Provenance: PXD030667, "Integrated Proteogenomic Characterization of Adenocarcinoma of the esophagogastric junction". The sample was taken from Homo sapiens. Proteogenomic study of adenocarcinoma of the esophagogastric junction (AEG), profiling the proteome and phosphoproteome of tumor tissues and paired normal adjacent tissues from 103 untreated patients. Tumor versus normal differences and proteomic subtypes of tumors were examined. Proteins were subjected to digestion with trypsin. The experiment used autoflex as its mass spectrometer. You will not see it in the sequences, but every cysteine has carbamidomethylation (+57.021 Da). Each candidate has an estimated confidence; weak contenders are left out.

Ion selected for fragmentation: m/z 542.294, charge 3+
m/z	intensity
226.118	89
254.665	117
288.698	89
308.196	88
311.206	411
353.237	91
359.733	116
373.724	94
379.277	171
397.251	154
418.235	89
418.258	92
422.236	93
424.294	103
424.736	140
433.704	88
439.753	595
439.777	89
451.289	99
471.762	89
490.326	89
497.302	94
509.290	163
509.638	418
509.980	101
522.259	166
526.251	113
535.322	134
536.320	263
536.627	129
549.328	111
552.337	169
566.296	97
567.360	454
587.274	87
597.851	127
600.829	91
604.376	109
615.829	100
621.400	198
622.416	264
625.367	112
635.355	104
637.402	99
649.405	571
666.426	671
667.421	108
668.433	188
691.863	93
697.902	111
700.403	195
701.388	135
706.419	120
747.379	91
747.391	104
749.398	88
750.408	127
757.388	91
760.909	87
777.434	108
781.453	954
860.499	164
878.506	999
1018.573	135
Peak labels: 397.251 y3, 567.360 y5, 666.426 y6, 781.453 y7, 878.506 y8, 439.753 y8^2, 226.118 b2, 747.379 b6, 860.499 y8-18, 536.320 b5-98, 649.405 b6-98, 509.290 b10-98^2, 509.638 parent-98^3, 536.627 parent-17^3
Best candidate: PQKIS[+79.9663]IPDVGLHLK
Assignment confidence: 99%
Modifications: phosphorylation on S5
Chemical formula: C71H122N19O22P
Calculated monoisotopic mass: 1623.8749 Da
Explained intensity: 48%
Cleavages seen: 6 of 13
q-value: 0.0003
Neutral mass: 1623.860 Da
Order not shown by the fragments: P1-Q2, K3-I6, G10-L11, H12-K14